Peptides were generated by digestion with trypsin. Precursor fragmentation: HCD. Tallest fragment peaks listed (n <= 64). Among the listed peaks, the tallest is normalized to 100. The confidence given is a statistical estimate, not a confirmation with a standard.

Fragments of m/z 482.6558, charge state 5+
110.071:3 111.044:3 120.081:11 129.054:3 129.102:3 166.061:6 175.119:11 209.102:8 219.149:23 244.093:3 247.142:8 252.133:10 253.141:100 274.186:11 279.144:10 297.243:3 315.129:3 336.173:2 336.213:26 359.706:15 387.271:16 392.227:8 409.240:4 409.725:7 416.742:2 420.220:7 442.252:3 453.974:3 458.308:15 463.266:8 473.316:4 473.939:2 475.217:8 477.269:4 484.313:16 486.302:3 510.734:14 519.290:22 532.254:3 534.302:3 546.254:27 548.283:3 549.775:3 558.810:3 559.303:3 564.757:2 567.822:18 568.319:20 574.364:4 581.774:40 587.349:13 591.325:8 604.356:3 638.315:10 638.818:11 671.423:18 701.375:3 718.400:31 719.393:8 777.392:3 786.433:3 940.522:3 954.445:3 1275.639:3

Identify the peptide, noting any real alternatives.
{"AHGNTALHM(ox)AAALPPGPAQEAIVR": "very high, 99%"}

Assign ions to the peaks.
b12++ = 581.774, b11++ = 546.254, y10++ = 519.290, y11++ isotope = 568.319, y11++ = 567.822, y3 = 387.271, y4 = 458.308, b10++ = 510.734, y5 = 587.349, y1 = 175.119, y2 = 274.186, b13++ isotope = 638.818, b13++ = 638.315, PPG internal = 252.133, b9++ = 475.217, b2 = 209.102, y9 = 940.522, y7 = 786.433, y8++ = 442.252, H immonium = 110.071, y11-NH3++ = 559.303, PPGPAQ internal = 548.283, y11-H2O++ = 558.810, b13 = 1275.639

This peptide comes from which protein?
NF-kappa-B inhibitor delta (NFKBID, Q8NI38), residues 242 to 265.

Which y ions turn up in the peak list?
y1, y2, y3, y4, y5, y7, y8, y9, y10 and y11.